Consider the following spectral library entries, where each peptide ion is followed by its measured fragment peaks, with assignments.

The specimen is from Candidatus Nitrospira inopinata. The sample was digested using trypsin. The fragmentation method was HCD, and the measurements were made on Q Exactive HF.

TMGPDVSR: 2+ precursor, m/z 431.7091
[60.045,14] S immonium
[60.057,13]
[61.012,29]
[68.126,11]
[69.668,12]
[70.029,11]
[70.034,35]
[70.066,126] P immonium
[72.082,177] V immonium
[74.061,169] a1
[84.045,33]
[84.081,25]
[84.106,17]
[86.061,15]
[86.097,91]
[87.056,24]
[91.058,39]
[91.536,10]
[92.017,24]
[101.072,86]
[102.055,20]
[104.053,89] M immonium
[106.446,22]
[106.826,11]
[112.087,16] R-17 immonium
[113.071,43]
[119.082,14]
[120.081,13]
[123.989,20]
[127.087,80] internal-GP-28
[129.066,16]
[129.103,33]
[133.061,41]
[143.081,17]
[143.118,17]
[145.061,27]
[153.037,12]
[154.288,11]
[155.082,44] internal-GP
[157.097,999]
[157.134,19]
[157.524,11]
[158.093,19] y1-17
[161.074,32] internal-MG-28
[161.245,17]
[167.056,14]
[171.150,55]
[173.129,14]
[175.119,127] y1
[178.053,45]
[185.092,23] internal-PD-28
[186.087,13]
[189.070,12] internal-MG
[191.783,15]
[201.087,18]
[205.101,728] a2
[209.987,14]
[210.025,154]
[213.088,25] internal-PD
[215.172,73]
[217.082,13]
[230.114,16] y4-17^2
[233.096,167] b2
[238.021,48]
[244.166,29]
[245.124,17] y2-17
[262.151,54] y2
[263.684,10]
[270.109,45] internal-GPD
[272.107,29] b3-18
[287.135,14]
[287.153,167] y5^2
[290.116,37] b3
[294.522,12]
[299.097,11]
[303.426,26]
[312.155,14] internal-PDV
[315.665,58] y6^2
[328.656,12]
[341.182,46]
[343.212,11] y3-18
[345.977,17]
[360.029,14]
[361.027,75]
[361.220,209] y3
[369.178,25] internal-GPDV
[381.182,16] y7^2
[416.227,14]
[422.700,14] prec-18^2
[459.220,32] y4-17
[475.260,12]
[476.247,141] y4
[544.289,22]
[573.300,148] y5
[612.307,26] y6-18
[613.295,48] y6-17
[629.346,12]
[630.321,956] y6
[663.346,25]
[761.361,27] y7
Probability correct: 99%

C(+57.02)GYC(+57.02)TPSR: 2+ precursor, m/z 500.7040
[70.066,196] P immonium
[72.082,138]
[83.684,63]
[84.081,92]
[84.104,63]
[86.097,140]
[87.805,74]
[89.459,64]
[90.804,65]
[92.182,59]
[93.221,73]
[99.025,68]
[99.056,88]
[101.072,68]
[106.444,85]
[110.071,146]
[112.087,73] R-17 immonium
[116.017,107]
[127.050,406]
[127.087,67]
[133.043,682] a1
[136.076,519] Y immonium
[140.174,65]
[145.061,84]
[156.011,68]
[175.119,340] y1
[190.064,196] a2
[200.049,90] b2-18
[201.034,84]
[210.026,114]
[216.313,293]
[216.324,149]
[218.060,680] b2
[262.152,112] y2
[263.166,108]
[263.668,170]
[272.173,106]
[303.411,96]
[303.429,108]
[342.177,163] y3-17
[353.128,111] a3
[359.204,684] y3
[381.123,404] b3
[402.246,158]
[425.030,303]
[437.812,69]
[459.019,999]
[460.252,503] y4
[468.745,79]
[478.756,143]
[479.251,92]
[491.698,249] prec-18^2
[603.254,100] y5-17
[620.282,942] y5
[685.322,94]
[783.348,453] y6
[840.367,423] y7
Probability correct: 99%

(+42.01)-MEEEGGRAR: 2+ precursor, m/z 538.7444
[84.045,146] E-18 immonium
[84.082,76]
[86.097,243]
[98.060,142]
[101.072,52]
[102.056,938] E immonium
[104.053,286] M immonium
[106.443,39]
[112.087,240] R-17 immonium
[115.051,43] internal-GG
[115.087,46]
[116.071,57]
[127.087,62]
[129.103,206]
[134.681,146]
[134.688,108]
[146.064,801] a1
[158.092,41] y1-17
[167.055,59]
[174.059,999] b1
[175.119,731] y1
[185.165,268]
[201.634,40]
[203.103,63]
[210.026,72]
[213.087,102]
[213.160,63]
[216.087,40]
[216.100,111]
[229.118,51]
[229.130,58] y2-17
[231.098,170] internal-EE-28
[241.082,278] internal-EE-18
[246.157,222] y2
[258.654,832] y5^2
[259.093,430] internal-EE
[262.152,137]
[299.062,80]
[300.061,41]
[301.060,61]
[303.101,431] b2
[303.423,85]
[305.657,55]
[314.171,75] y6-18^2
[314.662,52] y6-17^2
[323.176,628] y6^2
[360.199,53]
[370.125,76] internal-EEE-18
[370.179,66]
[378.693,90] y7-18^2
[385.232,60] y3-17
[387.697,758] y7^2
[388.135,57] internal-EEE
[417.037,38]
[430.727,39]
[432.145,145] b3
[434.701,45]
[442.254,137] y4-17
[443.212,166] y8-18^2
[452.218,473] y8^2
[474.278,59]
[489.243,52]
[499.275,645] y5-17
[516.302,235] y5
[516.768,80]
[517.272,83]
[517.737,102]
[529.739,540] prec-18^2
[585.311,66]
[603.319,42]
[610.306,113]
[618.286,55]
[628.263,51]
[628.317,626] y6-17
[633.283,49]
[635.263,86]
[645.345,228] y6
[714.355,87]
[732.356,113]
[739.350,87]
[756.374,51] y7-18
[757.360,399] y7-17
[774.390,158] y7
[820.379,172]
[825.385,43]
[831.328,138] b7
[838.663,40]
[843.395,75]
[846.360,127]
[847.459,44]
[850.377,48]
[861.400,38]
[863.389,58]
[868.393,166]
[874.371,135] a8
[885.418,61] y8-18
[886.404,342] y8-17
[902.366,129] b8
[903.430,99] y8
[920.380,276]
Probability correct: 99%

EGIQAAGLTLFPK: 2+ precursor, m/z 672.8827
[101.072,328] Q immonium
[102.056,51] a1
[110.072,238]
[116.071,68]
[120.081,103] F immonium
[127.087,103]
[129.103,436] y1-18
[130.087,52] y1-17
[131.118,65]
[133.086,108]
[136.076,43]
[143.082,52] internal-AA
[143.118,93] internal-GI-28
[147.113,196] y1
[157.134,90]
[169.061,134] b2-18
[171.113,77] internal-GI
[172.108,72] internal-QA-28
[175.119,115]
[182.093,41]
[185.129,66]
[185.165,42]
[187.072,519] b2
[200.103,110] internal-QA
[200.140,67]
[201.124,58]
[215.139,84] internal-LT
[226.119,60]
[226.155,164] y2-18
[240.135,89]
[242.150,257] internal-IQ
[244.166,999] y2
[254.114,51]
[254.150,461]
[256.166,46]
[258.109,65]
[258.145,52]
[269.161,285]
[271.140,50] internal-QAA
[272.161,147] a3
[280.166,67]
[282.145,267] b3-18
[285.135,53]
[299.172,259] internal-GIQ
[300.156,178] b3
[303.178,48]
[311.135,71]
[313.188,60] internal-IQA
[317.183,59]
[325.187,98]
[343.197,83] internal-AGLT
[367.235,72]
[382.209,70]
[385.246,67] internal-GLTL
[391.235,446] y3
[396.225,101]
[410.204,321] b4-18
[414.235,63]
[416.230,75]
[424.221,49]
[428.215,54] b4
[436.219,54]
[438.272,69]
[454.229,50]
[456.283,63]
[472.257,63]
[481.241,240] b5-18
[490.270,49]
[499.251,55] b5
[504.319,140] y4
[507.257,102]
[509.310,75]
[514.303,302] y10-18^2
[524.285,45]
[525.269,88]
[527.321,68]
[532.315,56]
[542.276,64]
[543.295,72]
[552.277,59] b6-18
[585.341,92]
[603.353,86]
[605.367,198] y5
[609.301,64] b7-18
[620.341,78]
[630.361,135]
[637.367,65]
[656.387,53]
[704.411,42]
[718.453,82] y6
[775.473,447] y7
[784.436,60]
[846.510,558] y8
[917.547,566] y9
[1001.579,104]
[1016.596,49]
[1028.581,175] y10-17
[1031.521,63]
[1045.605,199] y10
[1144.604,106]
Probability correct: 99%

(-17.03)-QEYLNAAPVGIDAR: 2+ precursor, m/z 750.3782
[110.072,132]
[111.045,74]
[116.071,132]
[120.081,90]
[127.087,520]
[129.103,308]
[133.086,361]
[136.076,419] Y immonium
[144.114,210]
[155.071,72]
[155.082,66]
[156.077,135]
[158.093,46] y1-17
[169.134,72]
[173.056,58]
[173.092,47]
[175.119,201] y1
[177.113,90]
[178.054,134]
[185.129,46]
[186.088,81]
[188.103,47]
[200.139,50]
[210.026,147]
[216.098,128]
[216.294,48]
[226.119,400]
[227.104,72]
[228.135,319]
[231.171,138]
[232.141,215]
[240.171,677]
[244.130,422]
[246.157,281] y2
[257.198,266]
[268.166,231]
[270.120,52]
[285.193,175]
[299.172,159]
[303.178,468]
[303.418,52]
[320.125,85]
[320.935,123]
[329.219,59]
[337.187,60]
[357.214,191]
[376.151,44] a3
[382.210,171]
[391.129,244]
[391.198,61]
[399.236,62]
[404.146,173] b3
[416.262,238]
[416.689,80]
[460.168,61]
[483.256,46]
[489.235,48] a4
[504.213,59]
[517.232,87] b4
[528.220,52]
[531.290,64] y5
[545.306,64]
[553.237,66]
[581.258,63]
[590.264,71]
[598.283,68]
[599.280,85]
[599.774,61]
[600.831,67]
[611.766,157]
[624.276,79]
[642.358,999]
[664.341,71]
[695.312,84]
[702.310,359] b6
[719.867,67]
[727.331,44]
[727.410,723] y7
[728.872,223]
[732.857,70]
[733.351,74]
[739.373,52]
[741.863,165] prec-17^2
[756.401,401]
[798.447,261] y8
[824.342,46]
[832.372,46]
[867.434,89]
[869.486,200] y9
[885.444,448]
[983.530,148] y10
[1000.470,466]
[1083.501,69]
[1087.477,68]
[1101.519,554]
[1197.551,113]
[1198.536,204]
[1215.562,909]
[1328.646,207]
[1339.613,73]
Probability correct: 99%